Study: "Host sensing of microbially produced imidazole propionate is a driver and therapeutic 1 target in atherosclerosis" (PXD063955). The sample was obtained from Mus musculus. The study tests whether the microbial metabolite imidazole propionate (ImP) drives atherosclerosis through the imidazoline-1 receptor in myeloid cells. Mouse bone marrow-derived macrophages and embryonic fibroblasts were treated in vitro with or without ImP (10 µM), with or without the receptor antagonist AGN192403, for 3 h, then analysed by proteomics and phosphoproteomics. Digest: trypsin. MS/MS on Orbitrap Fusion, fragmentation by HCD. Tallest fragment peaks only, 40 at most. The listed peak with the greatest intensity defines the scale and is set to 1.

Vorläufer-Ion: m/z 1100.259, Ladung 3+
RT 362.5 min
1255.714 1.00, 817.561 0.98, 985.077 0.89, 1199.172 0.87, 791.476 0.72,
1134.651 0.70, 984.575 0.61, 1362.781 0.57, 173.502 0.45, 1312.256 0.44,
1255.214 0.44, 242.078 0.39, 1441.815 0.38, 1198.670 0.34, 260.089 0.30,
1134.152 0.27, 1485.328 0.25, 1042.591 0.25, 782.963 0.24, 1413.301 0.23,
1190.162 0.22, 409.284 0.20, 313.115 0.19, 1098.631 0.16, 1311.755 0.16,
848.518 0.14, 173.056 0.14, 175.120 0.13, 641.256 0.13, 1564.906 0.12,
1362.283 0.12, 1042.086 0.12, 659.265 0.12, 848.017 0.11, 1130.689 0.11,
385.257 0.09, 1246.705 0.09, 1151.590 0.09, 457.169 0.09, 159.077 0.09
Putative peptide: DGSASGTTLLEALDC(+57.02)ILPPTRPTDK(+304.21)PLR 0.99
Modified residues: carbamidomethylation on C15 and a TMTpro tag on K25; Chemical formula: C136[13C]7H241N37[15N]2O47S; Theoretical neutral mass: 3297.7563 Da; Share of listed intensity explained: 84%; Backbone bonds with an ion: 16 of 27; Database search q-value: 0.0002; Protein's organism: Mus musculus; Measured neutral mass: 3297.755 Da; Residues whose order the peaks leave open: D1-G2, A4-T7, C15-I16, P18-R21, P22-D24, P26-L27
Labelled peaks:
| m/z | ion |
|---|---|
| 175.12 | y1 |
| 385.26 | y3 |
| 817.56 | y4 |
| 409.28 | y4 2+ |
| 1130.69 | y7 |
| 791.48 | y11 2+ |
| 848.02 | y12 2+ |
| 984.58 | y14 2+ |
| 1042.09 | y15 2+ |
| 1098.63 | y16 2+ |
| 1134.15 | y17 2+ |
| 1198.67 | y18 2+ |
| 1255.21 | y19 2+ |
| 1311.76 | y20 2+ |
| 1362.28 | y21 2+ |
| 173.06 | b2 |
| 260.09 | b3 |
| 1564.91 | y11-NH3 |
| 782.96 | y11-NH3 2+ |
| 1190.16 | y18-NH3 2+ |
| 1246.71 | y19-NH3 2+ |
| 242.08 | b3-H2O |
| 313.12 | b4-H2O |
| 457.17 | b6-H2O |
| 659.27 | b8-H2O |
| 159.08 | int SA |
| 848.52 | y12 2+ M+1 |
| 985.08 | y14 2+ M+1 |
| 1042.59 | y15 2+ M+1 |
| 1134.65 | y17 2+ M+1 |
| 1199.17 | y18 2+ M+1 |
| 1255.71 | y19 2+ M+1 |
| 1312.26 | y20 2+ M+1 |